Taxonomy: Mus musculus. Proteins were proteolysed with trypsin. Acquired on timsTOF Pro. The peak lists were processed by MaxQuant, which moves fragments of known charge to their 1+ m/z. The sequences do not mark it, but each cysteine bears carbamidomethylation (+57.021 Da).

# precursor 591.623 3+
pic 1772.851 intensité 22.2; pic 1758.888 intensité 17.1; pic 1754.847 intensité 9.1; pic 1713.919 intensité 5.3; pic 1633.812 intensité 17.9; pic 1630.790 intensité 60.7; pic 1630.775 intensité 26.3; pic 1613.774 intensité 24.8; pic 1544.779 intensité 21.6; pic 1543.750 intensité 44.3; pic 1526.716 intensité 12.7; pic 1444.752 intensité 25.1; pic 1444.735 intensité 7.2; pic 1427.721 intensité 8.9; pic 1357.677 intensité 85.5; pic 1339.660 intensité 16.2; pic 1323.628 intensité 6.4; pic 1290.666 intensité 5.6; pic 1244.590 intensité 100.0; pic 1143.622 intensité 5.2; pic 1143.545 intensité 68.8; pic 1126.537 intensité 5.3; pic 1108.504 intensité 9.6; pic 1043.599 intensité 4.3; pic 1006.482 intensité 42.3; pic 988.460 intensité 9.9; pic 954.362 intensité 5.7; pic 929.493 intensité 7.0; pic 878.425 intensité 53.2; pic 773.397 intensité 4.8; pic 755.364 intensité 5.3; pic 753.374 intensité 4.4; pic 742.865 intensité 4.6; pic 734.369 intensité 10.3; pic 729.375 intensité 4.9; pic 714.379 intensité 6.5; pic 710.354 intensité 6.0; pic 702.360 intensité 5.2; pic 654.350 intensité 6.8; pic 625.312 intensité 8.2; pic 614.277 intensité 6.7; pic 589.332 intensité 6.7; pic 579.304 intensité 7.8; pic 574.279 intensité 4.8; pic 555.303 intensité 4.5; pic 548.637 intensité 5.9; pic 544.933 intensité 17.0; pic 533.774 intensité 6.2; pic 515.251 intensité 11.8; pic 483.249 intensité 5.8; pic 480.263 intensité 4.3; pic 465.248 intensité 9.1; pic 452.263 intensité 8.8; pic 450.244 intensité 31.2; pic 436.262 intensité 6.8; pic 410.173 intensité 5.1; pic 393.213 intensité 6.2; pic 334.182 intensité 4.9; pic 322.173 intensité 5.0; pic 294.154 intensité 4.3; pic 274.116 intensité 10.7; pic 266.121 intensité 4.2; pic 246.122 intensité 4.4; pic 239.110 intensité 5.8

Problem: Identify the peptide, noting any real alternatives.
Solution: AASWLTHQGSFHGAFR (0.99)

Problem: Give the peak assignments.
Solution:
  450.244 y4
  294.154 y5++
  734.369 y6
  878.425 y8
  1006.482 y9
  1143.545 y10
  1244.590 y11
  1357.677 y12
  1543.750 y13
  1630.790 y14
  1323.628 b12
  988.460 y9-H2O
  614.277 y11-NH3++
  1339.660 y12-H2O
  1526.716 y13-NH3
  1613.774 y14-NH3
  1772.851 precursor
  246.122 int SW-CO
  274.116 int SW

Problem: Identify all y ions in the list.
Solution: y4, y5, y6, y8, y9, y10, y11, y12, y13 and y14.

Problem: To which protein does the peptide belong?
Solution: Complement C4-B (C4b, P01029), residues 1281 to 1296.

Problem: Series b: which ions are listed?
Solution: b12.